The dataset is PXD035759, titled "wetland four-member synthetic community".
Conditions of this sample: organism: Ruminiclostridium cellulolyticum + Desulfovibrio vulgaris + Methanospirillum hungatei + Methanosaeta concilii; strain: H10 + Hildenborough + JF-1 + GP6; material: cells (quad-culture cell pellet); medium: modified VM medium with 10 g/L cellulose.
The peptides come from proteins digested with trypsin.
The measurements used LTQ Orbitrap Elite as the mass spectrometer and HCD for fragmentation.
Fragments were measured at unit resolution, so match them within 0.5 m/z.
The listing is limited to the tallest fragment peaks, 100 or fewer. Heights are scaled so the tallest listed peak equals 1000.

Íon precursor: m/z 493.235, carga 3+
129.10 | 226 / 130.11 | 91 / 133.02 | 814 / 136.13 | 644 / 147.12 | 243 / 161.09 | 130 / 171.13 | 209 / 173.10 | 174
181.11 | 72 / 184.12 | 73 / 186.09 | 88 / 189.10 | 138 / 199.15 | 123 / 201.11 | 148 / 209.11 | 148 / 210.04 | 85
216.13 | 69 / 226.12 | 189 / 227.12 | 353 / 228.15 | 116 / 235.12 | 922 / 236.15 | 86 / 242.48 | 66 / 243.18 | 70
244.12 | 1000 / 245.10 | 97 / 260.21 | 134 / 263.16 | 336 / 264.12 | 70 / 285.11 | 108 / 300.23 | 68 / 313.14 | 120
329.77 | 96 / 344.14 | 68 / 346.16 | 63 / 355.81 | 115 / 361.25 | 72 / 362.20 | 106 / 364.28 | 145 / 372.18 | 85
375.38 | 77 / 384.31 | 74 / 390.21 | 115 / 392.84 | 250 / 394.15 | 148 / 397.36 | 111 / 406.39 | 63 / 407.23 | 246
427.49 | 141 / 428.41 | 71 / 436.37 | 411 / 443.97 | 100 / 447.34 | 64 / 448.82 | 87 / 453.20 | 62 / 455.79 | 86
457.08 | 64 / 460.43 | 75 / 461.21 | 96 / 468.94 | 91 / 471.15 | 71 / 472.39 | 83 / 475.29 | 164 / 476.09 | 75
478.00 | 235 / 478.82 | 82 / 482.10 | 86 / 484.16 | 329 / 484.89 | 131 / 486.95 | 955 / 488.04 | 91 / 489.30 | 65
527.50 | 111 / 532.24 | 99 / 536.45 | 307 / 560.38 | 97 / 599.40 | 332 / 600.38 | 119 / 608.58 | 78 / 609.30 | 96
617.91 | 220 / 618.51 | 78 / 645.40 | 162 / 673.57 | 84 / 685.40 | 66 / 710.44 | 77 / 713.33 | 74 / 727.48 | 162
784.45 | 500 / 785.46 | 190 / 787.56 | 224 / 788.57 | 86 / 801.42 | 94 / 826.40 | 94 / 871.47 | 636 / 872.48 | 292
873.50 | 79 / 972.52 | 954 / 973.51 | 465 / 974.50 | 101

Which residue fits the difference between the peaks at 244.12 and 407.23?
Difference 163.11, in line with tyrosine (Y) (residue mass 163.06).

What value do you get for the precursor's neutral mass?
Multiplying (m/z − 1.00728) by 3 gives a neutral mass of 1476.683 Da.

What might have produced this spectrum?
DQYVTSGQDSHIK
Probability correct: 0.99

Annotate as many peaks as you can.
129.10,y1-18
136.13,Y immonium
147.12,y1
199.15,y3(2+)
216.13,a2
226.12,b2-18
227.12,b2-17
244.12,b2
260.21,y2
300.23,y5(2+)
364.28,y6(2+)
390.21,b3-17
392.84,y7(2+)
397.36,y3
407.23,b3
436.37,y8(2+)
484.16,y4
486.95,y9(2+)
536.45,y10(2+)
599.40,y5
600.38,y5 iso1
617.91,y11(2+)
727.48,y6
784.45,y7
785.46,y7 iso1
871.47,y8
872.48,y8 iso1
972.52,y9
973.51,y9 iso1